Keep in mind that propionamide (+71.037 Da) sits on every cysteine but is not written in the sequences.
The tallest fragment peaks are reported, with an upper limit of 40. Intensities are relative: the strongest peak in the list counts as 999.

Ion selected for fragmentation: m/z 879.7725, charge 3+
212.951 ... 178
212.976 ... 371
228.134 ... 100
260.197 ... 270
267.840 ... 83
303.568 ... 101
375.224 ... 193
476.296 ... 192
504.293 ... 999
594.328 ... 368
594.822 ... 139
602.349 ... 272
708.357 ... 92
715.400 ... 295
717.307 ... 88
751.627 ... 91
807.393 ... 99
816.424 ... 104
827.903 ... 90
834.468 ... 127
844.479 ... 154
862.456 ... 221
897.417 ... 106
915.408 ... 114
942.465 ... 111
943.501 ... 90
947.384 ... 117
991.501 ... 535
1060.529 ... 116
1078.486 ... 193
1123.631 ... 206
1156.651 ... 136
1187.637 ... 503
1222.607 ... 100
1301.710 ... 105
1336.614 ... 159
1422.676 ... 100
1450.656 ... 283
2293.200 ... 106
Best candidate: RAYIPNFESGSNNPVM[+15.9949]EINLDLK (98%)
Modifications: oxidation on M16; Calculated monoisotopic mass: 2636.2905 Da; Intensity explained: 69%; Backbone bonds with an ion: 11 of 22; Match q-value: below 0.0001; Order taken from the database: R1-I4, P5-N6, S9-S11, P14-M16, E17-I18, N19-L20, L22-K23
Peaks accounted for:
260.197: y2
375.224: y3
602.349: y5
844.479: y7
1187.637: y10
594.328: y10++
708.357: y12++
504.293: b4
715.400: b6
862.456: b7
991.501: b8
1336.614: b12
1450.656: b13
897.417: b16++
1123.631: y10-CH4SO
1060.529: b9-H2O
476.296: a4
834.468: a7
1422.676: a13
228.134: internal-IN

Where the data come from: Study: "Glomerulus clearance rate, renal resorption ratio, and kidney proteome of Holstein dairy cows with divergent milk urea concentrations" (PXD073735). The sample originates from Bos taurus. The sample: strain: German Holstein; material: kidney cortex and medulla; medium: total mixed ration, 15% crude protein. The sample was digested using trypsin. Spectra were acquired on Q Exactive HF.